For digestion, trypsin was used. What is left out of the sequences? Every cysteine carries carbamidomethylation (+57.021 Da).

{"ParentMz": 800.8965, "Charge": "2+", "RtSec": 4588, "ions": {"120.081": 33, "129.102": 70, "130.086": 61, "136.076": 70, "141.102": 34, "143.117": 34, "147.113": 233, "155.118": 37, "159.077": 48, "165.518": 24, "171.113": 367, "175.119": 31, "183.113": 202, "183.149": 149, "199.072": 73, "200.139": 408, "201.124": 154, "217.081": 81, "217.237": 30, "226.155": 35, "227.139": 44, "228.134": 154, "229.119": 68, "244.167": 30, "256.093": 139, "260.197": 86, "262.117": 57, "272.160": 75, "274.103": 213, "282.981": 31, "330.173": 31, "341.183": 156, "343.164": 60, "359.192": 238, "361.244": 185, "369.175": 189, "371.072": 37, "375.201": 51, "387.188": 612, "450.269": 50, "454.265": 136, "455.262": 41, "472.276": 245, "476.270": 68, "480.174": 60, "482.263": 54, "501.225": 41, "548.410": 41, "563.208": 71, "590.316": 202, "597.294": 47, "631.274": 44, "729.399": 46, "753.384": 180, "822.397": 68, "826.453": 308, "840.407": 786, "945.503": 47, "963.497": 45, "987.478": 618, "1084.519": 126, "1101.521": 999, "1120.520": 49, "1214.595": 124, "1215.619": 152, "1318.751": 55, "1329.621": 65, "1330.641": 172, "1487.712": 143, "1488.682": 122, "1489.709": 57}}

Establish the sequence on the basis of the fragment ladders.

The uncharged mass of the precursor at m/z 800.8965 (2+) is 1599.778 Da.

Starting from water plus a proton (19.018), the y series reads from the C-terminus:
y1 147.113: +128.095 = K
y2 260.197: +113.084 = L/I
y3 361.244: +101.047 = T
y4 476.270: +115.026 = D
y5 590.316: +114.046 = N
y6 753.384: +163.068 = Y
y7 840.407: +87.023 = S
y8 987.478: +147.071 = F
y9 1101.521: +114.043 = N
y10 1214.595: +113.074 = L/I
y11 1329.621: +115.026 = D
Remaining mass between the last y ion and MH+: 271.16 = a stretch that the mass alone does not identify

b series, read from the N-terminus, beginning at a proton (1.007):
b2 171.113: +170.106 = possibly A + V, or G + L/I (order not shown)
b3 272.160: +101.047 = T
b4 387.188: +115.028 = D

These steps get as far as (170.106 Da)TDLNFSYNDTLK, leaving the gaps open. I and L are not distinguished.

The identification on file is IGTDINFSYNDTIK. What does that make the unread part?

170.106 = IG (calculated 170.106)
Its calculated mass is 1599.778 Da, and the precursor gives 1599.778.

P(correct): 99%
Interpreted peaks:
147.113: y1
260.197: y2
361.244: y3
476.270: y4
590.316: y5
753.384: y6
840.407: y7
987.478: y8
1101.521: y9
1214.595: y10
1329.621: y11
1487.712: y13
171.113: b2
272.160: b3
387.188: b4
129.102: y1-H2O
130.086: y1-NH3
822.397: y7-H2O
369.175: b4-H2O
482.263: b5-H2O
597.294: b6-NH3
143.117: a2
244.167: a3
359.192: a4
159.077: internal GT
199.072: internal TD-H2O
200.139: internal IN-CO
201.124: internal DI-CO
217.081: internal TD
228.134: internal IN
229.119: internal DI
256.093: internal GTD-H2O
262.117: internal NF
274.103: internal GTD
343.164: internal DIN
375.201: internal INF
480.174: internal SYND
120.081: Imm-F
136.076: Imm-Y
1215.619: y10 13C